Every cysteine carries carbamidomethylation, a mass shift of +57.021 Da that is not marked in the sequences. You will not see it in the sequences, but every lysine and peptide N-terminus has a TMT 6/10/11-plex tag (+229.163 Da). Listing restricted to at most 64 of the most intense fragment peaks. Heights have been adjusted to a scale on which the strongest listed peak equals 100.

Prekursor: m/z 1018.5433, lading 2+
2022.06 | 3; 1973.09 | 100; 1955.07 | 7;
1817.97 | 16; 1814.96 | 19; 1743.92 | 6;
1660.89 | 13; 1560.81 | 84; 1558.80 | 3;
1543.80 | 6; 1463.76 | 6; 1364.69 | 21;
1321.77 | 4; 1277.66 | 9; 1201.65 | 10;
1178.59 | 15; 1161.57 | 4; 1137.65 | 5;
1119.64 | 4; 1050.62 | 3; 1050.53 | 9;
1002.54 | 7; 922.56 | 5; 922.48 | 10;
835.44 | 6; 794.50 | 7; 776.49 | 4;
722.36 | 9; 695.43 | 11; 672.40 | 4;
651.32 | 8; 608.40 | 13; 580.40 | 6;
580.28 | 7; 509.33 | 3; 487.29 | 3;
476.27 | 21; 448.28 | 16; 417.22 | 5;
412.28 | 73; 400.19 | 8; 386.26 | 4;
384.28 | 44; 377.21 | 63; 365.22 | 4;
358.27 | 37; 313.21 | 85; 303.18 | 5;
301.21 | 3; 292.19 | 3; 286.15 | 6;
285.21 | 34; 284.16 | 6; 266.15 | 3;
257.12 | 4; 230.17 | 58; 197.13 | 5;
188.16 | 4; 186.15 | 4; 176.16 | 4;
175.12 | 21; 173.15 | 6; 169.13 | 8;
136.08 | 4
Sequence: M(ox)VPVSVQQSLAAYNQR
ID confidence: 0.99
Runners-up: none found
Share of listed intensity explained: 55%
From protein: Programmed cell death 6-interacting protein (PDCD6IP, Q8WUM4)
Residues: 358-373
Fragment matches: 136.08 = immonium Y, 175.12 = y1, 230.17 = cleaved tag, 266.15 = PVS-18 internal, 284.16 = PVS internal, 286.15 = y2-17, 303.18 = y2, 377.21 = b1, 400.19 = y3-17, 412.28 = b2-64, 417.22 = y3, 448.28 = a2, 476.27 = b2, 509.33 = b3-64, 580.28 = y4, 608.40 = b4-64, 651.32 = y5, 672.40 = b4, 695.43 = b5-64, 722.36 = y6, 794.50 = b6-64, 835.44 = y7, 922.48 = y8, 922.56 = b7-64, 1050.53 = y9, 1050.62 = b8-64, 1137.65 = b9-64, 1161.57 = y10-17, 1178.59 = y10, 1201.65 = b9, 1277.66 = y11, 1321.77 = b11-64, 1364.69 = y12, 1463.76 = y13, 1543.80 = y14-17, 1560.81 = y14

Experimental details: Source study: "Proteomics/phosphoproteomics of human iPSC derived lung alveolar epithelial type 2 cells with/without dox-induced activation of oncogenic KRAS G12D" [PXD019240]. Sample from Homo sapiens. Recorded for this sample: strain: iPSC line with NKX2-1 GFP and SFTPC tdTomato reporters; material: iPSC-derived alveolar epithelial type 2 cells; genotype: doxycycline-inducible KRAS G12D in AAVS1; extract: whole proteome; tmt mix: doxycycline vs vehicle. The protein sample was treated with trypsin for digestion. Source instrument: Q Exactive HF-X. Processing: isotope clusters collapsed and converted to charge 1; other peaks left as measured.